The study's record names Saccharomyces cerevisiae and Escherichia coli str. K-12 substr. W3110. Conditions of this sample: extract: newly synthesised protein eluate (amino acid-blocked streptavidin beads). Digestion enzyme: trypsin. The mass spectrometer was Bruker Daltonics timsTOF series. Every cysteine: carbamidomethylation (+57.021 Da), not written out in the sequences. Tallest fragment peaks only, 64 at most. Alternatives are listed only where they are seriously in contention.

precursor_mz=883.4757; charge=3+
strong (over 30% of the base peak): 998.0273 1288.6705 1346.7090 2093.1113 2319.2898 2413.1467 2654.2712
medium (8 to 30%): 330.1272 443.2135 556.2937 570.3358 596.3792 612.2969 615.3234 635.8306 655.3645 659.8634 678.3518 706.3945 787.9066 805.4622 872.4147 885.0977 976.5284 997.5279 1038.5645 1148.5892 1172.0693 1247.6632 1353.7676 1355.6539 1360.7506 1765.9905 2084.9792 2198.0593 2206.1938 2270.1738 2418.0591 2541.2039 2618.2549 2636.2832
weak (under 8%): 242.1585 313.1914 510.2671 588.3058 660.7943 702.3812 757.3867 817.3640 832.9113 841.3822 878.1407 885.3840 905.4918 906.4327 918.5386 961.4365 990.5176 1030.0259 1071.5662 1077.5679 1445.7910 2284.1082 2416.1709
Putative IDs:
- DDVLLVPAHSTVLPNTADLSTQLTK	90%
Error: -0.6 ppm
Share of listed intensity explained: 45%
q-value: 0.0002
Species: Escherichia coli
Residues whose order the peaks leave open: D1-V3, P7-T11, P14-N15, D18-S20, T21-K25
Labelled peaks:
905.4918  y8
976.5284  y9
1077.5679  y10
1288.6705  y12
997.5279  y19^2
2093.1113  y20
2206.1938  y21
2319.2898  y22
330.1272  b3
443.2135  b4
556.2937  b5
655.3645  b6
1148.5892  b11
1247.6632  b12
1360.7506  b13
1030.0259  b20^2
635.8306  y12-18^2
1038.5645  y20-17^2
615.3234  b12-18^2
1071.5662  b21-18^2
2270.1738  b22-18
612.2969  int(PNTADL)
998.0273  y19^2 M+1